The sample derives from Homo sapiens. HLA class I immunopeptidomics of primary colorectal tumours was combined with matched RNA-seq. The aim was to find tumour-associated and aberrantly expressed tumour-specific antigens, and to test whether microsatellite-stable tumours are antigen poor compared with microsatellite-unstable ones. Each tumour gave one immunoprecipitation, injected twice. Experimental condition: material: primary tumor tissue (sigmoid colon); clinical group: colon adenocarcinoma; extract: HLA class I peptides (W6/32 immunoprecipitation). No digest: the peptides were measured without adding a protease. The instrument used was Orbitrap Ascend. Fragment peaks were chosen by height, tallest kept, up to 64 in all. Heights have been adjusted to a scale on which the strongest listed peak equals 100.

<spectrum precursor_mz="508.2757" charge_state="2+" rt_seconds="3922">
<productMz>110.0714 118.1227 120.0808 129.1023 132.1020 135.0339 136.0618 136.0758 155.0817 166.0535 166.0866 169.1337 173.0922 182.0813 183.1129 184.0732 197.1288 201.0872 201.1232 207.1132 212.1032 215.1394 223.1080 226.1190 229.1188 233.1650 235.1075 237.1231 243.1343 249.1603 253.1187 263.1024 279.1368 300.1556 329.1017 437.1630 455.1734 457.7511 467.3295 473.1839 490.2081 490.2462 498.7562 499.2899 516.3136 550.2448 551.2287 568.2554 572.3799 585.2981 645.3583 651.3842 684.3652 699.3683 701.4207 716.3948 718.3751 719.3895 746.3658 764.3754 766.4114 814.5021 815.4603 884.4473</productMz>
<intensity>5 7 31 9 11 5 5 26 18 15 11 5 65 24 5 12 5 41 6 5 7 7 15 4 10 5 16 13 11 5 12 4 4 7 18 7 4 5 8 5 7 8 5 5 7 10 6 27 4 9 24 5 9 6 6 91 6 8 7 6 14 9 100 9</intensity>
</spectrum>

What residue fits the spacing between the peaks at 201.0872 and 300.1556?
The separation is 99.0684, consistent with valine (V) at residue mass 99.0684.

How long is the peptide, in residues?
9 residues.

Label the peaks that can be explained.
132.1020 y1+ | 516.3136 y4+ | 645.3583 y5+ | 716.3948 y6+ | 815.4603 y7+ | 201.0872 b2+ | 300.1556 b3+ | 884.4473 b8+ | 229.1188 y2-H2O+ | 499.2899 y4-NH3+ | 699.3683 y6-NH3+ | 173.0922 a2+

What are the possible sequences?
AEVAERLDL, probability 99%